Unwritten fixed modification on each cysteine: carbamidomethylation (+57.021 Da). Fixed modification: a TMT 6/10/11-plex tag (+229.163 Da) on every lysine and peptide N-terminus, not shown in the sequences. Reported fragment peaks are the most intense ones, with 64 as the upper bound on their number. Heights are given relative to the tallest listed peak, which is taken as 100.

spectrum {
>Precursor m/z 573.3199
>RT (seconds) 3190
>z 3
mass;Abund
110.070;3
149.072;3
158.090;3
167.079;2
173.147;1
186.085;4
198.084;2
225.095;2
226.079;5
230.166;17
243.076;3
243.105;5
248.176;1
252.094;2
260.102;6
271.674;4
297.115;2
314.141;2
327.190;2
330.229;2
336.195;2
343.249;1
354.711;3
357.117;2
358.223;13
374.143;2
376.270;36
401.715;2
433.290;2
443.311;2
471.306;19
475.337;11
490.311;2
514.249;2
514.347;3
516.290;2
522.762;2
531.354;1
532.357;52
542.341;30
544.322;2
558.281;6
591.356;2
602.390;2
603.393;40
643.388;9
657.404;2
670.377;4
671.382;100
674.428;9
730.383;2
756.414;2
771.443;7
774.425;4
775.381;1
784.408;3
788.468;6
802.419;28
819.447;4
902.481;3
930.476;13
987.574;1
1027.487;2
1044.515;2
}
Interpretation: QLAEMQNAAGVK
Certainty: confident
PTMs: only the fixed ones; Formula: C68[13C]8H130N18[15N]2O22S; Calculated monoisotopic mass: 1716.9598 Da; Bond coverage: 11 of 11; Observed mass: 1716.938 Da; Order not shown by the fragments: none
Marked peaks: internal-NA-CO 158.090, internal-NA 186.085, whole tag 230.166, internal-QN 243.105, internal-MQ 260.102, internal-QNA 314.141, a1 330.229, b1 358.223, internal-MQN 374.143, y1 376.270, a2 443.311, b2 471.306, y2 475.337, a3 514.347, y3 532.357, b3 542.341, y4 603.393, a4 643.388, y5-NH3 657.404, b4 671.382, y5 674.428, y6-NH3 771.443, a5 774.425, b5-H2O 784.408, y6 788.468, b5 802.419, a6 902.481, b6 930.476, b7-NH3 1027.487, b7 1044.515

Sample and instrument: Biological source: Mus musculus. Sample conditions: run type: fraction series; material: striatum; mixed conditions: vehicle + L-dopa and sitagliptin + L-dopa; fraction: fraction 01. Proteolysis was carried out with trypsin. The fragmentation method was HCD, and the measurements were made on Orbitrap Exploris 240.